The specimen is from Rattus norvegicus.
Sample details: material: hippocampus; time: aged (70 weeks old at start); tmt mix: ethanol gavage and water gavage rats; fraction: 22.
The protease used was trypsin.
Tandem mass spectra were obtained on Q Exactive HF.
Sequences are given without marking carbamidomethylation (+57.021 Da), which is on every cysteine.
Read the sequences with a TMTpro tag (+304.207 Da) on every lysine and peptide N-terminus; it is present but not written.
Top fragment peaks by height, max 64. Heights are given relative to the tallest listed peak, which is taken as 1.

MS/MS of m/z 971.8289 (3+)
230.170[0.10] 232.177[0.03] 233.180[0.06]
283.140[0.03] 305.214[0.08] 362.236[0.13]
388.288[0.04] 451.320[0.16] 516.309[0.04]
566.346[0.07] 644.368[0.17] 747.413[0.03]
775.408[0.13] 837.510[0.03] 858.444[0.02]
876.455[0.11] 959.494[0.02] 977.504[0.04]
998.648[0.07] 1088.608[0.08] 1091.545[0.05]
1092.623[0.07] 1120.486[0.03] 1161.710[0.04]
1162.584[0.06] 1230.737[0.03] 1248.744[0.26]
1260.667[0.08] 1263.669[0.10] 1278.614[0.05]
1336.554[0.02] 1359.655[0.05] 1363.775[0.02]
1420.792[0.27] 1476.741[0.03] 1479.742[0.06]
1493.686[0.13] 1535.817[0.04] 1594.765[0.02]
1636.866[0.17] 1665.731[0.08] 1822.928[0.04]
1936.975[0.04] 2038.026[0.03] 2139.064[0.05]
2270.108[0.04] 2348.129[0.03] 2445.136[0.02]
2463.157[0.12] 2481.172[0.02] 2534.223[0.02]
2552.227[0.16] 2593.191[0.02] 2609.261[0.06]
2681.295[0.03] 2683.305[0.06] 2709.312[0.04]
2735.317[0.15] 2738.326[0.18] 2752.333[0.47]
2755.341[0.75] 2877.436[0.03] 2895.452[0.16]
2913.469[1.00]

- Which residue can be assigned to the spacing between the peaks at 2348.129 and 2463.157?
  It works out to 115.028, which fits aspartate (D) (residue mass 115.027).

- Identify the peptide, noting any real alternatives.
  - GPGQMTTNADTDGDSYKDK (0.99)

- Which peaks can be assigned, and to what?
  283.140: internal PGQ, 305.214: tag ion, 362.236: b1, 451.320: y1, 516.309: b3, 566.346: y2, 644.368: b4, 747.413: a5, 775.408: b5, 858.444: b6-H2O, 876.455: b6, 959.494: b7-H2O, 977.504: b7, 998.648: y3, 1091.545: b8, 1161.710: y4, 1162.584: b9, 1230.737: y5-H2O, 1248.744: y5, 1363.775: y6, 1420.792: y7, 1493.686: b12, 1535.817: y8, 1636.866: y9, 1665.731: b14, 1822.928: y11, 1936.975: y12, 2038.026: y13, 2139.064: y14, 2270.108: y15, 2348.129: b17, 2445.136: b18-H2O, 2463.157: b18, 2534.223: y18-H2O, 2552.227: y18, 2913.469: p

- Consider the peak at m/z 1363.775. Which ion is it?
  m/z 1363.775 corresponds to y6, i.e. the last 6 residues (DSYKDK), charge 1+.

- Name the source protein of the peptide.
  Beta-adducin (Add2, Q05764), residues 664 to 682.